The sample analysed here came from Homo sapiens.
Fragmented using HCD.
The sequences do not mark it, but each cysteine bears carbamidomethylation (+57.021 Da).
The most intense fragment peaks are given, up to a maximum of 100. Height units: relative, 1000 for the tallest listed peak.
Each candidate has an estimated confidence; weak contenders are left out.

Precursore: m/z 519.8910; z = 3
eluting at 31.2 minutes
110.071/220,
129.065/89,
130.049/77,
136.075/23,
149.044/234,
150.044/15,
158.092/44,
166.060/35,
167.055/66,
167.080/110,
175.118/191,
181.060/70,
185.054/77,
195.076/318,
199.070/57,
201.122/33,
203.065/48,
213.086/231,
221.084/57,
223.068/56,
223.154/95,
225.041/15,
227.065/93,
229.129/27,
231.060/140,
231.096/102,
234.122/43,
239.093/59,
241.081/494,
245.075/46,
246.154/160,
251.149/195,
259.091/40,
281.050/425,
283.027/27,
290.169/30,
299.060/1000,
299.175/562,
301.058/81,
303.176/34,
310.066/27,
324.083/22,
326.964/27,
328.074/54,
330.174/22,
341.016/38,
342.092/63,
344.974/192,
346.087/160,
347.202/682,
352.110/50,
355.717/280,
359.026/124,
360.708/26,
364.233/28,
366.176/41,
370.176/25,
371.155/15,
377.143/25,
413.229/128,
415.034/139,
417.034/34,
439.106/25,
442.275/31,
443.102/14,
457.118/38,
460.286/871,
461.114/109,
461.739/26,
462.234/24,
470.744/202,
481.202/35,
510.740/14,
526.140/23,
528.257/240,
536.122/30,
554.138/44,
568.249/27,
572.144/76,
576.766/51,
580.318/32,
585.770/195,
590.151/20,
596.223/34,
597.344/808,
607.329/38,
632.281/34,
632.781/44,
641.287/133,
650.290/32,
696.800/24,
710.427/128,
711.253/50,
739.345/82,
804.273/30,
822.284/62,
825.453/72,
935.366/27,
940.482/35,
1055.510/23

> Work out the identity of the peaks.
175.118 y1, 246.154 y2, 347.202 y3, 460.286 y4, 597.344 y5, 299.175 y5^2, 710.427 y6, 355.717 y6^2, 825.453 y7, 413.229 y7^2, 940.482 y8, 470.744 y8^2, 1055.510 y9, 528.257 y9^2, 585.770 y10^2, 650.290 y11^2, 259.091 b2, 158.092 y1-NH3, 229.129 y2-NH3, 330.174 y3-NH3, 442.275 y4-H2O, 580.318 y5-NH3, 290.169 y5-H2O^2, 461.739 y8-H2O^2, 462.234 y8-NH3^2, 576.766 y10-H2O^2, 641.287 y11-H2O^2, 241.081 b2-H2O, 231.096 a2, 203.065 internal DD-CO, 223.154 internal IH-CO, 227.065 internal ED-H2O, 231.060 internal DD, 245.075 internal ED, 251.149 internal IH, 346.087 internal DDD, 364.233 internal IHI, 366.176 internal DIH, 461.114 internal DDDD, 481.202 internal DDIH, 110.071 Imm-H

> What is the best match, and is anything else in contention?
EEEDDDDIHITAR
Assignment confidence: secure

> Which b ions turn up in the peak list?
b2.

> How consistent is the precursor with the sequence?
Compared with the calculated m/z (519.8936), the error amounts to -5.1 ppm.